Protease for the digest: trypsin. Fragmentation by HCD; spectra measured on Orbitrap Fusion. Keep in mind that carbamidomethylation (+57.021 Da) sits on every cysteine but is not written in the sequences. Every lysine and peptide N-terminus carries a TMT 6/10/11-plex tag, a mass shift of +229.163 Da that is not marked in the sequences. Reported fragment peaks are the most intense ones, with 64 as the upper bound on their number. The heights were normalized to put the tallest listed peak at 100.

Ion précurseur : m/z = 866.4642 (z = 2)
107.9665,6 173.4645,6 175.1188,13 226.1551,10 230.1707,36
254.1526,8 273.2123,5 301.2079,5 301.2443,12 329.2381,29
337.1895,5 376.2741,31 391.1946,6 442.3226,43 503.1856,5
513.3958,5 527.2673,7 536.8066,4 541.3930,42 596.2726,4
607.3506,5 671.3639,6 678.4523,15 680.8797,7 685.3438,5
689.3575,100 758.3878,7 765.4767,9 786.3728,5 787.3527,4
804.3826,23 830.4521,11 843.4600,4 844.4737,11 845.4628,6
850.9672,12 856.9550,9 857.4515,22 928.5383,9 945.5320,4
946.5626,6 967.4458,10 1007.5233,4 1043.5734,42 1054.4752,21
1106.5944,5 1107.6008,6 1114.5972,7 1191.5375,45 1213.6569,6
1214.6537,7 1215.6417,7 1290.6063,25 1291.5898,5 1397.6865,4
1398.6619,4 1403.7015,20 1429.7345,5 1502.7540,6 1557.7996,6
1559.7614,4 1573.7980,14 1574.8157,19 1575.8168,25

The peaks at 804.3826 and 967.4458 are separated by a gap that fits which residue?
The interval measures 163.0632 and matches tyrosine (Y), residue mass 163.0633.

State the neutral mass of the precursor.
First m/z − 1.00728, then × 2: 1730.914 Da.

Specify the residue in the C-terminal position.
Arginine, symbol R.

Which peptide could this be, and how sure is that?
VLVHSYN(deam)GIQSER
Estimated probability: 0.99

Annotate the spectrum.
175.1188 = y1; 230.1707 = cleaved tag; 301.2443 = a1; 329.2381 = b1; 391.1946 = y3; 442.3226 = b2; 503.1856 = int. HSYN(deam); 513.3958 = a3; 541.3930 = b3; 596.2726 = y10(2+); 607.3506 = b9(2+); 671.3639 = b10(2+); 678.4523 = b4; 689.3575 = y6; 765.4767 = b5; 786.3728 = y7-H2O; 787.3527 = y7-NH3; 804.3826 = y7; 857.4515 = precursor-H2O(2+); 928.5383 = b6; 967.4458 = y8; 1043.5734 = b7; 1054.4752 = y9; 1191.5375 = y10; 1213.6569 = b9; 1214.6537 = b9 M+1; 1290.6063 = y11; 1403.7015 = y12; 1557.7996 = b12

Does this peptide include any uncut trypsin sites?
It has none.